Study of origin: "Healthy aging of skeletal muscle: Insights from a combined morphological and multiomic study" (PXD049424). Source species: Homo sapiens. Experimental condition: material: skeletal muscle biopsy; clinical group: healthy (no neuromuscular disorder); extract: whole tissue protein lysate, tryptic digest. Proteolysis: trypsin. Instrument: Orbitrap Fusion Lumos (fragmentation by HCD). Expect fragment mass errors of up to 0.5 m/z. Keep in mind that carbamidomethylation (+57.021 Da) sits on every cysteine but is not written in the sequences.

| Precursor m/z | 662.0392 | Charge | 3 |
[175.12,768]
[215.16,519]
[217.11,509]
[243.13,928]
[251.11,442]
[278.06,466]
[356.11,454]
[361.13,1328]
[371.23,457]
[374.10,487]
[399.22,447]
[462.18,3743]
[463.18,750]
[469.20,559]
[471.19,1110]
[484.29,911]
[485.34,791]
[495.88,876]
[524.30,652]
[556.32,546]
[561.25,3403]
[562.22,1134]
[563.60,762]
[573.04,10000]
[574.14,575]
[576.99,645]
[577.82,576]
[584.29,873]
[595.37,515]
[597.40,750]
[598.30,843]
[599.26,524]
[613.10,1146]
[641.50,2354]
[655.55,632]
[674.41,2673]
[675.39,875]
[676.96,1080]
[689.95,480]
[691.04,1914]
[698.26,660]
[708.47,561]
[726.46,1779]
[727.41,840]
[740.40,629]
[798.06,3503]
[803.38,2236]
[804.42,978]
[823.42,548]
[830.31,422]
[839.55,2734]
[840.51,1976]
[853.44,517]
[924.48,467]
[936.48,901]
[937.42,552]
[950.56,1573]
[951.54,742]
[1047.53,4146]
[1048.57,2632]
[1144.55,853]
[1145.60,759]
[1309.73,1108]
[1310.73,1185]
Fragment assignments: 175.12: y1, 361.13: y3, 462.18: y4, 561.25: y5, 674.41: y6, 803.38: y7, 950.56: y8, 1047.53: y9, 524.30: y9^2, 1144.55: y10, 573.04: y10^2, 371.23: b3, 484.29: b4, 243.13: b4^2, 597.40: b5, 726.46: b6, 839.55: b7, 936.48: b8, 1309.73: b11, 655.55: b11^2, 798.06: y14-H2O^2, 708.47: b6-H2O, 463.18: y4+i, 562.22: y5+i, 675.39: y6+i, 727.41: b6+i, 804.42: y7+i, 937.42: b8+i, 951.54: y8+i, 1048.57: y9+i, 1145.60: y10+i
Possible identities:
1. LKELIELPPFEIVTGER via the M+1 peak (confidence 0.65)